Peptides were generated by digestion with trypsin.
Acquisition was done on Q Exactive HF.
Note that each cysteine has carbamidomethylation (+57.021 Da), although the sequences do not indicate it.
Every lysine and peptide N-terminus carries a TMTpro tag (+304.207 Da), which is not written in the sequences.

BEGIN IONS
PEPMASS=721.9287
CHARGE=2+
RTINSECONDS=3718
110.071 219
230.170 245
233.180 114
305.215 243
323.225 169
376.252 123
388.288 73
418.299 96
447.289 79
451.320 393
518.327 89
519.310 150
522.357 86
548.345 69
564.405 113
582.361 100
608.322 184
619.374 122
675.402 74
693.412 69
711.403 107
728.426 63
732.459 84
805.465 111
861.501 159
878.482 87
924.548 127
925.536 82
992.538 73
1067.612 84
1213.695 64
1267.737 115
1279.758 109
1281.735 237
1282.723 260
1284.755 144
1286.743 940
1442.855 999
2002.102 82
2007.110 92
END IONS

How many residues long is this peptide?
A total of 8 residues.

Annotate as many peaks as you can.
{"y1 +K": 451.320, "y2 +M": 582.361, "y3 +E": 711.403, "y5 +TI": 925.536, "y7 +AA": 1067.612, "b1 +A": 376.252, "b2 +A": 447.289, "b3 +A": 518.327, "b4 +T": 619.374, "b5 +I": 732.459, "b6 +E": 861.501, "b7 +M": 992.538, "parent": 1442.855, "cleaved tag": 305.215}

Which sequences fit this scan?
1. AAATIEMK (high, 99%)

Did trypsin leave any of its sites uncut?
It has none.

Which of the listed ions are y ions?
y1, y2, y3, y5 and y7.